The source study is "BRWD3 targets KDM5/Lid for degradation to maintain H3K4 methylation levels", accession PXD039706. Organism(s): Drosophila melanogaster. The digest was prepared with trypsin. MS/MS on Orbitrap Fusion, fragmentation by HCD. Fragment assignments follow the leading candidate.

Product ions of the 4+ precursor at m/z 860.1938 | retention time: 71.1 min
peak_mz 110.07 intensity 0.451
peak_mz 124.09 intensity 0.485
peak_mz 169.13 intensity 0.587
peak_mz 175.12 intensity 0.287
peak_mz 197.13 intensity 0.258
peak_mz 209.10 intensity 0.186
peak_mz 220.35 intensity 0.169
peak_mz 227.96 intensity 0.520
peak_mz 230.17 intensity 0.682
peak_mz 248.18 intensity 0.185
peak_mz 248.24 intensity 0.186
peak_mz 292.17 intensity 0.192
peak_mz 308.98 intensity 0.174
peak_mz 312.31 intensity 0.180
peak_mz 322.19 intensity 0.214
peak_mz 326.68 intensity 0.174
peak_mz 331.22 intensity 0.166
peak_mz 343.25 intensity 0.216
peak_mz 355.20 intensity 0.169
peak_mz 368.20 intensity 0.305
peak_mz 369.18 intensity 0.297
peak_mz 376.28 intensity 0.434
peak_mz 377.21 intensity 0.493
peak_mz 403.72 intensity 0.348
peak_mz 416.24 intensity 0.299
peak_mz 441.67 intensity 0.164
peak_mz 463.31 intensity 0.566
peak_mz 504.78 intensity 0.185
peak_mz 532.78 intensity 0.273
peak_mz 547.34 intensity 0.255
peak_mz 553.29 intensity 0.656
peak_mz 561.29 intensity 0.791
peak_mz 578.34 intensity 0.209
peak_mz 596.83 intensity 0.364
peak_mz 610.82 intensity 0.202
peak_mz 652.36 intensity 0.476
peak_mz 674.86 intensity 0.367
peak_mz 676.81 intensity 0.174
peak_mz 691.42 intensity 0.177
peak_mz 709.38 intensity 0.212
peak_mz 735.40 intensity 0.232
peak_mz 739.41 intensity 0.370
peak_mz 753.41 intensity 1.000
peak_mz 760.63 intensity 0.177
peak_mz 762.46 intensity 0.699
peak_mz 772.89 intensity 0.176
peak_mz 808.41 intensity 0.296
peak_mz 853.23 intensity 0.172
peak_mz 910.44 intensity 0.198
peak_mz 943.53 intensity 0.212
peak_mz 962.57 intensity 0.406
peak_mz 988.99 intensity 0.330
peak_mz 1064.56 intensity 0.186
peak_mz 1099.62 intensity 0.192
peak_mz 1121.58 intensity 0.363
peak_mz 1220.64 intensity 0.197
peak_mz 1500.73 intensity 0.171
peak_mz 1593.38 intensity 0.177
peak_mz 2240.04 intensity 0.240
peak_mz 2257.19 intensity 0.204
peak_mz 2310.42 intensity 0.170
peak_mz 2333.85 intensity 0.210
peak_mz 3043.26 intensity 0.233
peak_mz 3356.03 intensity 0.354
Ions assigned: 376.28 (y1 +K[TMT6plex]), 463.31 (y2 +S), 578.34 (y3 +D), 691.42 (y4 +I), 762.46 (y5 +A), 962.57 (y7 +TV), 772.89 (y12++), 808.41 (y13++ +A), 988.99 (y16++ +VDF), 416.24 (b2 +[TMT6plex]-EG), 553.29 (b3 +H), 652.36 (b4 +V), 326.68 (b4++), 753.41 (b5 +T), 377.21 (b5++), 1064.56 (b8 +PVD), 532.78 (b8++), 1121.58 (b9 +G), 561.29 (b9++), 1220.64 (b10 +V), 610.82 (b10++), 674.86 (b11++ +Q), 735.40 (b5-H2O), 368.20 (b5-H2O++), 331.22 (a1), 169.13 (internal PV-CO), 197.13 (internal PV), 369.18 (internal PVDG), 110.07 (imm. H), 230.17 (intact tag)
Sequences that fit:
* [TMT6plex]-EGHVTPVDGVQIVDFAC[Carbamidomethyl]GNNHTVAIDSK[TMT6plex]	0.99
PTMs: a TMT 6/10/11-plex tag on the N-terminus, carbamidomethylation on C17 and a TMT 6/10/11-plex tag on K28 | Precursor error: +0.3 ppm | Intensity explained: 60% | Backbone bonds with an ion: 17 of 27 | Source protein: CG9135 protein (Dmel\CG9135, Q9VMI5) | Taxon: Drosophila melanogaster | Measured neutral mass: 3436.746 Da